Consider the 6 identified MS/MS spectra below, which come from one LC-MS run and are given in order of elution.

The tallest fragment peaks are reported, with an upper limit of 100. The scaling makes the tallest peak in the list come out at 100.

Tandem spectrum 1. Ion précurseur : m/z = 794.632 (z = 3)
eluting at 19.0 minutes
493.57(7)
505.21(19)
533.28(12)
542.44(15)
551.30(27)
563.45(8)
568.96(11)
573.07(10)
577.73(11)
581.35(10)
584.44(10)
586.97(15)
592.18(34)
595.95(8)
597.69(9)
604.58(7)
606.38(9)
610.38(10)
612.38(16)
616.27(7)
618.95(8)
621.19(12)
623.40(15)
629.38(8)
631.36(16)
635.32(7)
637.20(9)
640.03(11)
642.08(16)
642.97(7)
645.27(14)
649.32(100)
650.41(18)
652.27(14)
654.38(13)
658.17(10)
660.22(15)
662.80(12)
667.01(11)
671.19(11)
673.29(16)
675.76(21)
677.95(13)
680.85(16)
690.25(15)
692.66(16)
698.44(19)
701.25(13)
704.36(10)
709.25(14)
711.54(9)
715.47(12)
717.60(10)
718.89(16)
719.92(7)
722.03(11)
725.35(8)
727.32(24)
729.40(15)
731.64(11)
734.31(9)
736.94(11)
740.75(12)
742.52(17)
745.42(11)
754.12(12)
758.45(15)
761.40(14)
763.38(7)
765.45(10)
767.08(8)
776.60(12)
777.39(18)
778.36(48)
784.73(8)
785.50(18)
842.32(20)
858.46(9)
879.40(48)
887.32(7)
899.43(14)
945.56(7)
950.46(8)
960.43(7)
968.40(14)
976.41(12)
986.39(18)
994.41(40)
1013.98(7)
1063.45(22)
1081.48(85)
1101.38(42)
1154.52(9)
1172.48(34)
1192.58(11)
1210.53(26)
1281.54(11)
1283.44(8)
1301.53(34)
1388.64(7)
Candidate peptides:
1. GGSHSGEDDGSDAESDTEGSGESGR, probability 99%
Assigned peaks: 505.21 y5, 551.30 b12++, 586.97 b13++, 592.18 y6, 631.36 y7-H2O, 649.32 y7, 650.41 y7 13C, 709.25 b8-H2O, 727.32 b8, 742.52 y15++, 778.36 y8, 842.32 b9, 879.40 y9, 899.43 b10, 950.46 y19++, 976.41 y10-H2O, 986.39 b11, 994.41 y10, 1063.45 y11-H2O, 1081.48 y11, 1101.38 b12, 1172.48 b13, 1210.53 y12, 1281.54 y13, 1283.44 b14-H2O, 1301.53 b14, 1388.64 b15

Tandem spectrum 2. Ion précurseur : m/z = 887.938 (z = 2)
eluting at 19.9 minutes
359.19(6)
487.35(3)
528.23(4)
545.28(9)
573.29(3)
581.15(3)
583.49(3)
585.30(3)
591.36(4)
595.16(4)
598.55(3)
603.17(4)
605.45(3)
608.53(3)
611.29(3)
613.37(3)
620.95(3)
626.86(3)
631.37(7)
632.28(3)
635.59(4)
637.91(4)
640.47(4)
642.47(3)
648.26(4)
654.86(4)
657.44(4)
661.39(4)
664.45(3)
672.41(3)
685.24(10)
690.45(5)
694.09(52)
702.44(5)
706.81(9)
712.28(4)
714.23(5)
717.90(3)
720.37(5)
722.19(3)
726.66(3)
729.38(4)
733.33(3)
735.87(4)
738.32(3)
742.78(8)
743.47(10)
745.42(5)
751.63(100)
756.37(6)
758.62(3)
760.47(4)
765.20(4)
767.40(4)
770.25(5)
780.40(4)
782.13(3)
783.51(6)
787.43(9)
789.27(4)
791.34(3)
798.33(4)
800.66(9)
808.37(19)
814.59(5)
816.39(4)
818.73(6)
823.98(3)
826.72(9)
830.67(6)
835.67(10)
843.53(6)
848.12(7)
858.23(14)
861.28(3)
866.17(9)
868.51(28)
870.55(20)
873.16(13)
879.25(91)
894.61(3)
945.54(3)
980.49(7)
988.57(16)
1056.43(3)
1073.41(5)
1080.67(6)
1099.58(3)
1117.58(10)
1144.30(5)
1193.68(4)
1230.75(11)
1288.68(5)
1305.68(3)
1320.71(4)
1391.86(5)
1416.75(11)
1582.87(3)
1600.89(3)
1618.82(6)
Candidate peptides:
1. ASDDRIETGQAGSKPSR, probability 99%
Assigned peaks: 359.19 y3, 487.35 y4, 528.23 b5-NH3, 545.28 b5, 613.37 y6-H2O, 631.37 y6, 632.28 y6 13C, 694.09 y13++, 702.44 y7, 751.63 y14++, 787.43 b7, 870.55 y9-NH3 or b8-H2O, 879.25 p-H2O++, 945.54 b9, 988.57 y10, 1056.43 b10-NH3, 1099.58 y11-H2O, 1117.58 y11, 1230.75 y12, 1288.68 b13, 1416.75 b14, 1582.87 b16-H2O, 1600.89 b16

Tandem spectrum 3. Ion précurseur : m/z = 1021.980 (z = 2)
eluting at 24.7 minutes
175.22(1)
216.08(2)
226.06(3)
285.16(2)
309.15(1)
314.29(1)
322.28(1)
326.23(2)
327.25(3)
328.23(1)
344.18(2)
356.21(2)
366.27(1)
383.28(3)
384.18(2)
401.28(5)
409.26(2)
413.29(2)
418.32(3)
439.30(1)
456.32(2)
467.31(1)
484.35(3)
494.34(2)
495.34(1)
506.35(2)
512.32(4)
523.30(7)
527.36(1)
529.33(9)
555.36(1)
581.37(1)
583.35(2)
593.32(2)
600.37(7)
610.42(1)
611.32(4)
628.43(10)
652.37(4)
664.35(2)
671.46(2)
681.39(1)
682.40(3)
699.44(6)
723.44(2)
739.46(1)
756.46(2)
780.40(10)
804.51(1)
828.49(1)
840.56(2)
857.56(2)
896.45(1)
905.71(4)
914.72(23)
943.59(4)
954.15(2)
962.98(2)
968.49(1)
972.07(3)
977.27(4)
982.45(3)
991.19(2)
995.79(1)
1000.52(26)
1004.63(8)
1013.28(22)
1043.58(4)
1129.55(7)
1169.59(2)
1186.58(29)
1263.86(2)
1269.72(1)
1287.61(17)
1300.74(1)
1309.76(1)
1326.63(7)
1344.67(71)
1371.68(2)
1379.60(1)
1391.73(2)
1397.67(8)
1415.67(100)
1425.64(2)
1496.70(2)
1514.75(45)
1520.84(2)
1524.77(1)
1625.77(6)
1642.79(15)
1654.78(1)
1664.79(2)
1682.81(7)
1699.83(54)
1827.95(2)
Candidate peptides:
1. TNKGQVAGTGEGYGSENAFR, probability 99%
Assigned peaks: 175.22 y1, 216.08 b2, 322.28 y2, 327.25 b3-NH3, 344.18 b3, 383.28 b4-H2O, 401.28 b4, 512.32 b5-NH3, 529.33 b5, 600.37 a6, 611.32 b6-NH3, 628.43 b6, 682.40 b7-NH3, 699.44 b7, 723.44 y6, 756.46 b8, 780.40 y7, 857.56 b9, 914.72 y18++ or b10, 943.59 y8, 982.45 y9-H2O, 1000.52 y9, 1013.28 p-H2O++, 1043.58 b11, 1129.55 y10, 1169.59 y11-NH3, 1186.58 y11, 1287.61 y12, 1326.63 y13-H2O, 1344.67 y13, 1397.67 y14-H2O, 1415.67 y14, 1496.70 y15-H2O, 1514.75 y15, 1625.77 y16-NH3, 1642.79 y16, 1682.81 y17-NH3, 1699.83 y17, 1827.95 y18

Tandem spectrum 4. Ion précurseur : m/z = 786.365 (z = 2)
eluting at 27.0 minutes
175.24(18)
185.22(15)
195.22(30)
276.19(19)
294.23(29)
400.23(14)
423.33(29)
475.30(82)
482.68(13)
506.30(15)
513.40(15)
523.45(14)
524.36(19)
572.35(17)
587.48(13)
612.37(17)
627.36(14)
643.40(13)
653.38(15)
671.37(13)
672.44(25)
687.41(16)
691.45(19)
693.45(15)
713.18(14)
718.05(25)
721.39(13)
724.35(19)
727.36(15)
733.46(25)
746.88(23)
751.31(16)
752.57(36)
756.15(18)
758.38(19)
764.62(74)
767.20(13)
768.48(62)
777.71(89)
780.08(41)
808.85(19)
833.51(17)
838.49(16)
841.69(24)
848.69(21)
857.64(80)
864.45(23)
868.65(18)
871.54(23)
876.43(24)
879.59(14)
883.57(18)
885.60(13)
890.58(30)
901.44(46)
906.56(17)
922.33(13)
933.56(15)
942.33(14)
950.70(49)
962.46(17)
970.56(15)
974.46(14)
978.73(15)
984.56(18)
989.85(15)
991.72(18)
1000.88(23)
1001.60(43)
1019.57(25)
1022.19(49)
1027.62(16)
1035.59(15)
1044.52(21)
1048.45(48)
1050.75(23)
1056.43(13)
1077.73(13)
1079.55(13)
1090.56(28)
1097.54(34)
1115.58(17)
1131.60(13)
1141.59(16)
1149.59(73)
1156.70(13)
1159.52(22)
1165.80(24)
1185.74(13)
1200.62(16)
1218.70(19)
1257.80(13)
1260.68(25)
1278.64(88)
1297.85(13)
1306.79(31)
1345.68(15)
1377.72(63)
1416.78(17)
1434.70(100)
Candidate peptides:
1. HGVETFDPVDHYR, probability 98%
Assigned peaks: 175.24 y1, 195.22 b2, 276.19 b3-H2O, 294.23 b3, 423.33 b4, 475.30 y3, 506.30 b5-H2O, 524.36 b5, 572.35 y4-H2O, 643.40 a6, 653.38 b6-H2O, 671.37 b6, 718.05 y12++, 777.71 p-H2O++, 901.44 y7, 1048.45 y8, 1079.55 b10-H2O, 1097.54 b10, 1131.60 y9-H2O, 1149.59 y9, 1278.64 y10, 1377.72 y11, 1434.70 y12

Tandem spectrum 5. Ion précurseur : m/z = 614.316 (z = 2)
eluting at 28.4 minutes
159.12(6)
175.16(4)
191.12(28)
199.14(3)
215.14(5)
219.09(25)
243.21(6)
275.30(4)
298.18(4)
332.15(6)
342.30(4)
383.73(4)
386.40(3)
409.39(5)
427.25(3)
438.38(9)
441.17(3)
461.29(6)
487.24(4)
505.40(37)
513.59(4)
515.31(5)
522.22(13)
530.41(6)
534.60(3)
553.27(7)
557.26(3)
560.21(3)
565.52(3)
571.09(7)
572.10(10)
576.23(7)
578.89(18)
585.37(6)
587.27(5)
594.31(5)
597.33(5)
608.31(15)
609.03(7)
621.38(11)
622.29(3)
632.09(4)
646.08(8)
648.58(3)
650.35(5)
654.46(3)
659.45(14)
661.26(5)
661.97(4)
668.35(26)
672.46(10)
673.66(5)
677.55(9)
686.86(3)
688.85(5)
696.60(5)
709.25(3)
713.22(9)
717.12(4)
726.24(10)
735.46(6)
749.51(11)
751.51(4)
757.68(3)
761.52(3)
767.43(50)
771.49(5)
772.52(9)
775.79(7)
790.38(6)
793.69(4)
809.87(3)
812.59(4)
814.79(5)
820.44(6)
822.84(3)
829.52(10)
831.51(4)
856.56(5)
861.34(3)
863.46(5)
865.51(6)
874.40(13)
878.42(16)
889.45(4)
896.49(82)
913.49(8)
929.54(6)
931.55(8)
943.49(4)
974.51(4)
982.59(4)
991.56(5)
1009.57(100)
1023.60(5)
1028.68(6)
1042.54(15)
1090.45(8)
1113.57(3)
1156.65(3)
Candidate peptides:
1. AFLEVDDYKK, probability 99%
Assigned peaks: 191.12 a2, 219.09 b2, 275.30 y2, 332.15 b3, 438.38 y3, 461.29 b4, 505.40 y8++, 553.27 y4, 578.89 y9++, 650.35 y5-H2O, 668.35 y5, 749.51 y6-H2O, 767.43 y6, 772.52 b7-H2O, 790.38 b7, 878.42 y7-H2O, 896.49 y7, 991.56 y8-H2O, 1009.57 y8, 1156.65 y9

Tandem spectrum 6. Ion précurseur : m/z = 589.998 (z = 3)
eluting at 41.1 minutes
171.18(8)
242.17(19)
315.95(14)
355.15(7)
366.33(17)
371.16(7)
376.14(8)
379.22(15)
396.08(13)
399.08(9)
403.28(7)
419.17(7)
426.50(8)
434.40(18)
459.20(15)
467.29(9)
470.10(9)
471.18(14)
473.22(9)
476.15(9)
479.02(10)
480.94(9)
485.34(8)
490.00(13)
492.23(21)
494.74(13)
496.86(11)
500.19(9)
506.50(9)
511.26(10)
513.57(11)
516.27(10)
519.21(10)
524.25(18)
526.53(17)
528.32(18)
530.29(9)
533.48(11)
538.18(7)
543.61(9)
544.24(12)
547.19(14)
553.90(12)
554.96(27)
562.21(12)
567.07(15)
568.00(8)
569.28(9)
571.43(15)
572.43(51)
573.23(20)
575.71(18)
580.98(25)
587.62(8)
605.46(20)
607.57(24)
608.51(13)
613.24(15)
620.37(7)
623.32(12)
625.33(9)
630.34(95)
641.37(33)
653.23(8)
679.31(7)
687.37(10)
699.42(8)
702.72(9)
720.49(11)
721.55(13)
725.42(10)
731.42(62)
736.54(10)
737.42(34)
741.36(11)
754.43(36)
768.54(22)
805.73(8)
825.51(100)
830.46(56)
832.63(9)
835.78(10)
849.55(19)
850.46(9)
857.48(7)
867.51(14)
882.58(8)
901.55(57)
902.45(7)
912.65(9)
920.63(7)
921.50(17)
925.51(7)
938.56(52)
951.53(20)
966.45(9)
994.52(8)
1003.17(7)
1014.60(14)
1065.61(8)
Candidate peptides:
1. QNIGLDILAVTPNMIR, probability 99%
Assigned peaks: 419.17 y3, 434.40 b8++, 516.27 y4-NH3, 623.32 b6-H2O, 630.34 y5, 641.37 b6, 731.42 y6, 737.42 b7-NH3, 754.43 b7, 830.46 y7, 849.55 b8-H2O, 850.46 b8-H2O 13C, 867.51 b8, 901.55 y8, 902.45 y8 13C, 920.63 b9-H2O, 938.56 b9, 1014.60 y9

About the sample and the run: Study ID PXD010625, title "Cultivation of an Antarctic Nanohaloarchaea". Sample conditions: run type: fraction series; organism: Candidatus Nanohaloarchaeum antarcticus with Halorubrum lacusprofundi (enrichment co-culture); material: cells (whole cell protein extract); extract: SDS-PAGE gel slice, in-gel trypsin digest; fraction: gel slice below 52 kDa. Protein cleavage by trypsin. These spectra were measured on Orbitrap Fusion Lumos. The fragment scans are low resolution (about ±0.5 m/z).